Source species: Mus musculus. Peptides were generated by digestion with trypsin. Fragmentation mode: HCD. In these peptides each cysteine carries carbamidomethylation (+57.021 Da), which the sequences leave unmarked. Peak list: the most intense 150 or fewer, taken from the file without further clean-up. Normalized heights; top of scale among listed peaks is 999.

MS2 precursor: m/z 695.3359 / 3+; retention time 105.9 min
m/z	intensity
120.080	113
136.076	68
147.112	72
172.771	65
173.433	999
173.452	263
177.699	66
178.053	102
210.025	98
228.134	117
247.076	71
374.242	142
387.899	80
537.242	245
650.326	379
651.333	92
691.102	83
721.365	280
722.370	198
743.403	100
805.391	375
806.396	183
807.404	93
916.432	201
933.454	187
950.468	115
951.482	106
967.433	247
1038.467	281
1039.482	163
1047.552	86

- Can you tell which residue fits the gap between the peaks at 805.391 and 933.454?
  Spacing 128.063 -> glutamine (Q), residue mass 128.059.

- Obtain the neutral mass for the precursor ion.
  Multiplying (m/z − 1.00728) by 3 gives a neutral mass of 2082.986 Da.

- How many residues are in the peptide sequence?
  The peptide has 19 residues.

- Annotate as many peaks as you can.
  147.112 -> y1 | 374.242 -> y3 | 805.391 -> y7 | 933.454 -> y8 | 537.242 -> b5 | 650.326 -> b6 | 721.365 -> b7 | 967.433 -> b9 | 1038.467 -> b10 | 916.432 -> y8-NH3 | 228.134 -> int. NL | 247.076 -> int. MD | 651.333 -> b6 isotope | 722.370 -> b7 isotope | 806.396 -> y7 isotope | 807.404 -> y7 2nd isotope

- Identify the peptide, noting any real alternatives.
  - HGNDLLAMDAIQGCDVNLK	secure

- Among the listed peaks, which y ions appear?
  y1, y3, y7 and y8.

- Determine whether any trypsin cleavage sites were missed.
  No.

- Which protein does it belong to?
  Pleckstrin homology domain containing, family G (with RhoGef domain) member 4 (Plekhg4, A0A1L1SU27), residues 933 to 951.

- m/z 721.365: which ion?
  Ion b7 is the peak at m/z 721.365: the first 7 residues (HGNDLLA), charge 1+.